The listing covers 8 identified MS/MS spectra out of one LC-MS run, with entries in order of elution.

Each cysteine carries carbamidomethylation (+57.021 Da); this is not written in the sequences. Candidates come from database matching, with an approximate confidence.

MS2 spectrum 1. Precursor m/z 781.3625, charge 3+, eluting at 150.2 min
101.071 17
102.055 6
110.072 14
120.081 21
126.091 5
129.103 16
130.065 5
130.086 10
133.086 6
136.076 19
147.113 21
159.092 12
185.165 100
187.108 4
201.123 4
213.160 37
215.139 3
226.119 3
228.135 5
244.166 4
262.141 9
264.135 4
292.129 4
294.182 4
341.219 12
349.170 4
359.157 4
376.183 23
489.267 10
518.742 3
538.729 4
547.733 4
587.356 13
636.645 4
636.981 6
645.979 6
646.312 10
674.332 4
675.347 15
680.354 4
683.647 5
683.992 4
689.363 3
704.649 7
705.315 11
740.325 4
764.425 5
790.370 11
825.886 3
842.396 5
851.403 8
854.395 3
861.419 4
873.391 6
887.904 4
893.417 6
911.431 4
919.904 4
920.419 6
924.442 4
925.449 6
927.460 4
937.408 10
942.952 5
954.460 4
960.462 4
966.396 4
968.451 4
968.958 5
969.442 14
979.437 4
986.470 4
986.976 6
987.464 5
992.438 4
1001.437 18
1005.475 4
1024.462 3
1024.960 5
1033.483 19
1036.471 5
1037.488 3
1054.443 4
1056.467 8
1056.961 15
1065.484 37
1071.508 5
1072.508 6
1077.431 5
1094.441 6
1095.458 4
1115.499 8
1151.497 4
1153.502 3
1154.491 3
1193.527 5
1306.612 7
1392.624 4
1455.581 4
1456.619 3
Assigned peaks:
101.07,imm(Q)
102.06,imm(E)
129.10,y1-H2O
130.09,y1-NH3
136.08,imm(Y)
147.11,y1
159.09,imm(W)
185.17,a2
213.16,b2
228.14,internal VQ
262.14,y2
264.14,internal QY-CO
292.13,internal QY
341.22,b3
359.16,y3-NH3
376.18,y3
489.27,y4
518.74,y8 2+
675.35,y5
790.37,y6
887.90,y14-CH4SO 2+
919.90,y14 2+
937.41,y7
969.44,y15-CH4SO 2+
992.44,y15-H2O 2+
1001.44,y15 2+
1036.47,y8
1056.47,y16-H2O 2+
1056.96,y16-NH3 2+
1151.50,y9
1306.61,b10
Matches:
1) LVQYLRECEDVM[Oxidation]DWINDK (99%)
Formula: C101H156N26O34S2
Matched intensity: 52%
Cleavages seen: 12 of 17
Order not shown by the fragments: L1-V2, L5-E9

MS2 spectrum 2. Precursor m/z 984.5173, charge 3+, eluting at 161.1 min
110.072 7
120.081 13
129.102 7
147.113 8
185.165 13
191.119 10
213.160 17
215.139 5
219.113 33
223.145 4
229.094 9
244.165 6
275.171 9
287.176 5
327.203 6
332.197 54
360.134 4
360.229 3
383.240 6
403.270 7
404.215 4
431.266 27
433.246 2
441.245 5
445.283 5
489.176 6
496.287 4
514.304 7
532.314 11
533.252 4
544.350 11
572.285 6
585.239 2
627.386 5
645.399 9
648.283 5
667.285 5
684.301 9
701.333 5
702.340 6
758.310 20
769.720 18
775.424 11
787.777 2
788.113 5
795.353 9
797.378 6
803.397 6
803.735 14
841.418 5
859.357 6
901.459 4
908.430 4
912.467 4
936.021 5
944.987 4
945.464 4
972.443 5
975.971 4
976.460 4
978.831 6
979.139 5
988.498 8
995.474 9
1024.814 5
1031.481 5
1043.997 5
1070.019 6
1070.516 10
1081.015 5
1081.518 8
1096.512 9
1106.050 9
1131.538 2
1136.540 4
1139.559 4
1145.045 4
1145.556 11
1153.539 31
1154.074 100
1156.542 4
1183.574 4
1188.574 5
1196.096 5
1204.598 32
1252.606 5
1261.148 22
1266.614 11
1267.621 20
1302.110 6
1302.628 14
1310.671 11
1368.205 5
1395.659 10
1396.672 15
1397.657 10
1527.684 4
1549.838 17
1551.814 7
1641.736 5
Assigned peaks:
110.07,imm(H)
120.08,imm(F)
129.10,y1-H2O
147.11,y1
185.17,internal IV-CO
191.12,a2
213.16,internal IV
215.14,internal LT
219.11,b2
332.20,b3
360.23,internal FIV
383.24,y3
403.27,a4
431.27,b4
544.35,b5
627.39,b6-H2O
645.40,b6
775.42,y13 2+
841.42,b16-H2O 2+
901.46,y15 2+
944.99,y16 2+
978.83,p-NH3 3+
988.50,y17 2+
1070.02,y18 2+
1070.52,y18 2+ M+1
1145.56,y20-NH3 2+
1154.07,y20 2+
1196.10,y21-NH3 2+
1204.60,y21 2+
1261.15,y22 2+
1310.67,y23 2+
1549.84,y13
Matches:
1) AFIVLTPAYSSHDPEALTRELQEHVK (90%)
Formula: C133H207N35O41
Matched intensity: 50%
Cleavages seen: 12 of 25
Order not shown by the fragments: A1-F2, P7-A8, H12-D13, P14-E23, H24-V25

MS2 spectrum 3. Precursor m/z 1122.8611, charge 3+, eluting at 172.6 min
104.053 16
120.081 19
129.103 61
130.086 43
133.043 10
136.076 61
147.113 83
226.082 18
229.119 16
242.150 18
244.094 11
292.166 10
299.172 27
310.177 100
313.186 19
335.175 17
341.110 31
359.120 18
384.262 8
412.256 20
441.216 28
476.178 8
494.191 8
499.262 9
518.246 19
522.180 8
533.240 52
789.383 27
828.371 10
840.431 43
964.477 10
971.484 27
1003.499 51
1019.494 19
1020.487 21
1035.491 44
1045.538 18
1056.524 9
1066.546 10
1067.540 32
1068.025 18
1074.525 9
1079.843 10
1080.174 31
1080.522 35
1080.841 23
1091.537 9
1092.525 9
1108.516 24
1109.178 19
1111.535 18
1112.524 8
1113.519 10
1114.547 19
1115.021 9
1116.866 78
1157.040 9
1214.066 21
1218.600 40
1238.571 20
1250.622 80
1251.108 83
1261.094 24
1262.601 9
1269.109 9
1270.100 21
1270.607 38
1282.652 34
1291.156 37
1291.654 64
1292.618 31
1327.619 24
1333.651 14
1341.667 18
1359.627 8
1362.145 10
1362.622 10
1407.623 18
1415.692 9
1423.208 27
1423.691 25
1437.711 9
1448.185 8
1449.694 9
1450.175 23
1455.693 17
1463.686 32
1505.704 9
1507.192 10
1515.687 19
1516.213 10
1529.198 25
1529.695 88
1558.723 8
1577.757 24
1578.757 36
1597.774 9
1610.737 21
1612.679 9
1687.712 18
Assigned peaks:
104.05,imm(M)
120.08,imm(F)
129.10,y1-H2O
130.09,y1-NH3
133.04,imm(C(cam))
136.08,imm(Y)
147.11,y1
226.08,b2-H2O
244.09,b2
292.17,y2-H2O
310.18,y2
341.11,b3-H2O
359.12,b3
441.22,y3
494.19,a4
522.18,b4
828.37,y6
840.43,y14 2+
1079.84,y27 3+
1080.17,y27 3+ M+1
1116.87,p-H2O 3+
1157.04,b20 2+
1261.09,b22-H2O 2+
1270.10,b22 2+
1270.61,b22 2+ M+1
1282.65,y22-NH3 2+
1291.16,y22 2+
1291.65,y22 2+ M+1
1341.67,y23 2+
1423.21,y24 2+
1463.69,b25 2+
1529.20,b26 2+
1529.70,b26 2+ M+1
1610.74,b27 2+
1687.71,b14
Matches:
1) ENDYYTPTGEFRVDREGSPVLLNCLMYK (90%)
Formula: C148H224N38O48S2
Matched intensity: 47%
Cleavages seen: 12 of 27
Order not shown by the fragments: P7-D14, R15-V20, N23-L25

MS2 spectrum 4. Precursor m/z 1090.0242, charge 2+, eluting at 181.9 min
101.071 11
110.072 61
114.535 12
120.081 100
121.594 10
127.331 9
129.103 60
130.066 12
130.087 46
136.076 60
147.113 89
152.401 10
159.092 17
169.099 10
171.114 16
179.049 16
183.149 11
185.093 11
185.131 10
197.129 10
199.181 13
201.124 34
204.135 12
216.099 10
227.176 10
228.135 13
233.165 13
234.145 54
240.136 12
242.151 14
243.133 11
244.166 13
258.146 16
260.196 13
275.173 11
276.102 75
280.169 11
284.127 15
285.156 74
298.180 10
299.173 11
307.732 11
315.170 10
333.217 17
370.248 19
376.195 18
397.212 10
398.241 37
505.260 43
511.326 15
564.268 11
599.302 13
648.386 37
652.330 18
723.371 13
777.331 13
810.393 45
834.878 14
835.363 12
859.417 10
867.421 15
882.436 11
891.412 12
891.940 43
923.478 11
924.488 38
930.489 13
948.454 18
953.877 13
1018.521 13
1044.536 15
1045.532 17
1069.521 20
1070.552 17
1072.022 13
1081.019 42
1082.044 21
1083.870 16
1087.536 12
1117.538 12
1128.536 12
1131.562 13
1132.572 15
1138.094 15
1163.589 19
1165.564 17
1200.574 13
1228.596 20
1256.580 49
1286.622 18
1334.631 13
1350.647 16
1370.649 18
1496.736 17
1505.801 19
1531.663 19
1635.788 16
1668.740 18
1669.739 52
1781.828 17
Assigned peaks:
110.07,imm(H)
120.08,imm(F)
129.10,y1-H2O
130.09,y1-NH3
147.11,y1
171.11,b2
199.18,internal IL-CO
201.12,internal LS
227.18,internal IL
228.14,internal NI
234.15,y2
285.16,b3
299.17,internal ANI
333.22,y3
370.25,a4
398.24,b4
505.26,y5
511.33,b5
648.39,b6
652.33,y6
723.37,y7
810.39,y8
834.88,y15 2+
891.41,y16 2+
923.48,y9
1070.55,y10
1081.02,p-H2O 2+
1256.58,b11
1531.66,y14
1668.74,y15
1781.83,y16
Matches:
1) VANILHDDCAFLSAFGDVSK (99%)
Formula: C96H147N25O31S
Matched intensity: 47%
Cleavages seen: 14 of 19
Order not shown by the fragments: V1-A2, D7-A10, G16-D17

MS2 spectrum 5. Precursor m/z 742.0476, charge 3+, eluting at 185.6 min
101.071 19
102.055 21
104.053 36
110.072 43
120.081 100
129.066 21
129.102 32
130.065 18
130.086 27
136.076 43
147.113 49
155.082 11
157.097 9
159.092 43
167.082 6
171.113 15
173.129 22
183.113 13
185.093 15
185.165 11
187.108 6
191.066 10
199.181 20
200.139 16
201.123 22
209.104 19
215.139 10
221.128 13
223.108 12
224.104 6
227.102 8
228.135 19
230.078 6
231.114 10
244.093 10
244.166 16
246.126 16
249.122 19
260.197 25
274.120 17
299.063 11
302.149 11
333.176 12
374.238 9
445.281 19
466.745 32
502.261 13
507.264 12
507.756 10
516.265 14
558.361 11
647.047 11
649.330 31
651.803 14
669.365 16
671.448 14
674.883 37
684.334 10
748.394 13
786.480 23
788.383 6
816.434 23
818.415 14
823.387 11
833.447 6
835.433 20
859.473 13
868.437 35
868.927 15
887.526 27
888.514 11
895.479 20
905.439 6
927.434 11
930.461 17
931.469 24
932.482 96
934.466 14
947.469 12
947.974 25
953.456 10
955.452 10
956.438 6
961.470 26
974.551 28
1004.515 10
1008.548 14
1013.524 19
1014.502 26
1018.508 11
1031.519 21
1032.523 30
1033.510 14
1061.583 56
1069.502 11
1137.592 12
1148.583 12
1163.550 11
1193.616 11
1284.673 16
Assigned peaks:
101.07,a2
104.05,imm(M)
120.08,imm(F)
129.07,b2
129.10,y1-H2O
130.09,y1-NH3
147.11,y1
260.20,y2
445.28,y4
507.76,b10-H2O 2+
558.36,y5
669.37,b7
671.45,y6
786.48,y7
816.43,b8
887.53,y8
931.47,b9
947.47,b18 2+
947.97,b18 2+ M+1
974.55,y9
1004.52,y18-NH3 2+
1014.50,b10-H2O
1032.52,b10
1061.58,y10
1163.55,b11
Matches:
1) GAAVRVDFN[Deamidated]TMSSTDLLNALK (99%)
Formula: C95H158N26O33S
Matched intensity: 35%
Cleavages seen: 15 of 20
Order not shown by the fragments: G1-A2, A3-D7

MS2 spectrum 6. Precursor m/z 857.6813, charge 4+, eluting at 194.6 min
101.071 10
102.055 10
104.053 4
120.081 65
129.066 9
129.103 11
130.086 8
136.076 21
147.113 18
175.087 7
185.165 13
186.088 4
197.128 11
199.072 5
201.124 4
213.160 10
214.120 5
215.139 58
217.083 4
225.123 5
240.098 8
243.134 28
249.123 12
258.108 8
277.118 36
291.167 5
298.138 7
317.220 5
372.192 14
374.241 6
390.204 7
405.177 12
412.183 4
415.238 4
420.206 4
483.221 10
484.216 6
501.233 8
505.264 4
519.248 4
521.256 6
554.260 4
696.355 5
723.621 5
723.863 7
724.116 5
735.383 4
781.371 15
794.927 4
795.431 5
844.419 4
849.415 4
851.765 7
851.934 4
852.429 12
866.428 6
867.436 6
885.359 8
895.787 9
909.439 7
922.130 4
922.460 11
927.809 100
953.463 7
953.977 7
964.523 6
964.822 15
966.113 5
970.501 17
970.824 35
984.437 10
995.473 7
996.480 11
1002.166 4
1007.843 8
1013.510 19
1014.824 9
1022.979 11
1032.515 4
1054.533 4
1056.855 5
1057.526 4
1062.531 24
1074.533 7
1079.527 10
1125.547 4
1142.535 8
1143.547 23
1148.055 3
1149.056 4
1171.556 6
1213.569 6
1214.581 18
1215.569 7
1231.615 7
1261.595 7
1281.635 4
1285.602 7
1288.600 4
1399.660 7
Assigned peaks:
101.07,imm(Q)
102.06,a1
104.05,imm(M)
120.08,imm(F)
129.10,y1-H2O
130.09,y1-NH3
136.08,imm(Y)
147.11,y1
199.07,internal ES-H2O
201.12,internal TV
214.12,internal VN
215.14,a2
217.08,internal ES
225.12,b2-H2O
240.10,internal EQ-H2O
243.13,b2
249.12,internal FE-CO
258.11,internal EQ
277.12,internal FE
317.22,y3
372.19,b3-H2O
374.24,y4
390.20,b3
405.18,internal FEQ
501.23,b4-H2O
519.25,b4
696.36,b18 3+
927.81,y25 3+
970.50,y26 3+
1013.51,y27 3+
1056.86,b28 3+
1062.53,y28 3+
Matches:
1) EIFEQPESVVNTMRGRVNFDDYTVNLGGLK (90%)
Formula: C150H235N41O49S
Matched intensity: 51%
Cleavages seen: 9 of 29
Order not shown by the fragments: E1-I2, P6-N18, F19-L26

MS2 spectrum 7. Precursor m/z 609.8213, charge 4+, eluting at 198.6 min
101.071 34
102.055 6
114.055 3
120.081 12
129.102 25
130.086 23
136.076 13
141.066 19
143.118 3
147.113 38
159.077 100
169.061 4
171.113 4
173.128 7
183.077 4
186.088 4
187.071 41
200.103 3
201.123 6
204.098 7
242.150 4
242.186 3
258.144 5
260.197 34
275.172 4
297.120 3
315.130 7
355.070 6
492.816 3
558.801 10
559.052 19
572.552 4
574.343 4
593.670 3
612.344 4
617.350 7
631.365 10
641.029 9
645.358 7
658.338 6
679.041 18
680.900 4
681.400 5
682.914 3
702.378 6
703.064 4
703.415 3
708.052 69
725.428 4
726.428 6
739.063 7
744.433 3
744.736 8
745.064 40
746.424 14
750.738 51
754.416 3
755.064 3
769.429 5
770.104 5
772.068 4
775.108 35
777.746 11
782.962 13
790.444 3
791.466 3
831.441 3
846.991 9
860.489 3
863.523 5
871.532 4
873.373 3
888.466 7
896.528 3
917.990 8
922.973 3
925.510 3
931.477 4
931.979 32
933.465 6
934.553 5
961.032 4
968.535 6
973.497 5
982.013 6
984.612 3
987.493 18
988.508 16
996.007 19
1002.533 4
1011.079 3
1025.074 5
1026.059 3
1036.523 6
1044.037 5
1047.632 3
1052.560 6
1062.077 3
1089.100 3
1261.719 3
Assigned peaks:
101.07,imm(Q)
102.06,imm(E)
120.08,imm(F)
129.10,y1-H2O
130.09,y1-NH3
136.08,imm(Y)
147.11,y1
159.08,a2
169.06,b2-H2O
186.09,internal NA
187.07,b2
200.10,internal AQ
242.19,y2-H2O
260.20,y2
297.12,b3-H2O
315.13,b3
492.82,y8 2+
574.34,y9 2+
593.67,y14 3+
617.35,y15 3+
631.37,y10 2+
641.03,y16 3+
679.04,y17 3+
680.90,y11 2+
681.40,y11 2+ M+1
708.05,y18 3+
750.74,y19 3+
871.53,y7
925.51,y15 2+
961.03,y16 2+
984.61,y8
1052.56,y18-H2O 2+
1261.72,y10
Matches:
1) DAQSNAARDFVNYLVRINEIK (99%)
Formula: C106H170N32O34
Matched intensity: 53%
Cleavages seen: 13 of 20
Order not shown by the fragments: D1-A2, R8-F10, V15-E19

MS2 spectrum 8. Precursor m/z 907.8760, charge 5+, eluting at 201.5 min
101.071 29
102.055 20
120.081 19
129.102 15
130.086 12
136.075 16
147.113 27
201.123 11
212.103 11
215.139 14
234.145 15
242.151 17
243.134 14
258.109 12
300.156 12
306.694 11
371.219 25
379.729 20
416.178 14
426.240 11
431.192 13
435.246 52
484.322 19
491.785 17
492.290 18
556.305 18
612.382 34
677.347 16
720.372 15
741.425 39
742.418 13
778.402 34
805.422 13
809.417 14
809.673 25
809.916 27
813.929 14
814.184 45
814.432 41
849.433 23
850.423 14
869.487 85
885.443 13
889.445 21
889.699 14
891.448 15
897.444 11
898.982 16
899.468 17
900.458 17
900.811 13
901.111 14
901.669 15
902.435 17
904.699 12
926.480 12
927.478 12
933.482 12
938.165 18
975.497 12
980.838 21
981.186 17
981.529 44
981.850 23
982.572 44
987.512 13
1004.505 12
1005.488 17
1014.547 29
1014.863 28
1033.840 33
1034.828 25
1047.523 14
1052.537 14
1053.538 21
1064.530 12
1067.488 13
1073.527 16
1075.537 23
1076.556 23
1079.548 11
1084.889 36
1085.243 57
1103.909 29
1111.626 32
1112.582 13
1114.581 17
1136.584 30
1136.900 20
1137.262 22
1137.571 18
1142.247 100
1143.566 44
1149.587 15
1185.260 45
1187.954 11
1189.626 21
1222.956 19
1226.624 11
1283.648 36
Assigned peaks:
101.07,imm(Q)
102.06,imm(E)
129.10,y1-H2O
130.09,y1-NH3
147.11,y1
201.12,internal SI
212.10,internal PN
215.14,internal TL
234.15,y2
242.15,internal LQ
243.13,internal LE
258.11,internal QE
300.16,internal DAL
306.69,b5 2+
371.22,b6 2+
426.24,b7-H2O 2+
435.25,b7 2+
484.32,b4
491.79,b8 2+
492.29,b8 2+ M+1
556.31,b9 2+
612.38,b5
677.35,y6
741.43,b6
778.40,y7
849.43,y8
869.49,b7
900.46,y24 3+
938.17,y25 3+
980.84,y26 3+
982.57,b8
987.51,y18 2+
1014.55,y27 3+
1052.54,y28 3+
1073.53,y10-H2O
1084.89,y29 3+
1103.91,y30 3+
1111.63,b9
1142.25,y31 3+
1185.26,y32 3+
1222.96,y33 3+
1226.62,b10
1283.65,b11
Matches:
1) IRTLQEQLEN[Deamidated]GPNTQLARLQQENSILRDALNQATSQVESK (90%)
Formula: C189H320N60O69
Matched intensity: 50%
Cleavages seen: 19 of 39
Order not shown by the fragments: I1-L4, A17-E22, N23-Q32, S35-E38

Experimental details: Sample source (organism): Homo sapiens. Recorded for this sample: method: Q Exactive, LC-MS/MS. The protein sample was treated with trypsin for digestion. Fragmentation was done with HCD.